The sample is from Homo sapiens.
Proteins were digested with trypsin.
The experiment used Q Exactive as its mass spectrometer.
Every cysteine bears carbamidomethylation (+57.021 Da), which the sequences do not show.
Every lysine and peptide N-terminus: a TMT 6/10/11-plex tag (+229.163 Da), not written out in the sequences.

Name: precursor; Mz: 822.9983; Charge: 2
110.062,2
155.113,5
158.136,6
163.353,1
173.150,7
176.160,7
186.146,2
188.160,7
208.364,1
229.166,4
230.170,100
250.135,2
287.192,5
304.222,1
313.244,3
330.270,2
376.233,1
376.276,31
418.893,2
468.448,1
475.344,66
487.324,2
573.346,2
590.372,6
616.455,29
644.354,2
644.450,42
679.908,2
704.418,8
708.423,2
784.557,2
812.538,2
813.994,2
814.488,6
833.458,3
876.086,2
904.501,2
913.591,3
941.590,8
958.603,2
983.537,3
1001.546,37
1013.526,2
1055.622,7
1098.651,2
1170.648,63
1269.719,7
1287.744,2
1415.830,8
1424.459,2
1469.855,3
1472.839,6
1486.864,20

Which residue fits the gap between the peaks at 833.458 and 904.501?
Difference 71.043, in line with alanine (A) (residue mass 71.037).

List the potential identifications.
{"GKPAENDVK": "confident, 99%"}

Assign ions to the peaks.
intact tag 230.170, b1 287.192, y1 376.276, y2 475.344, y3-NH3 573.346, y3 590.372, a2 616.455, b2 644.450, y8^2 679.908, y4 704.418, b4 812.538, p-H2O^2 813.994, p-NH3^2 814.488, y5 833.458, y6 904.501, a5 913.591, b5 941.590, y7-H2O 983.537, y7 1001.546, b6 1055.622, b7 1170.648, b8 1269.719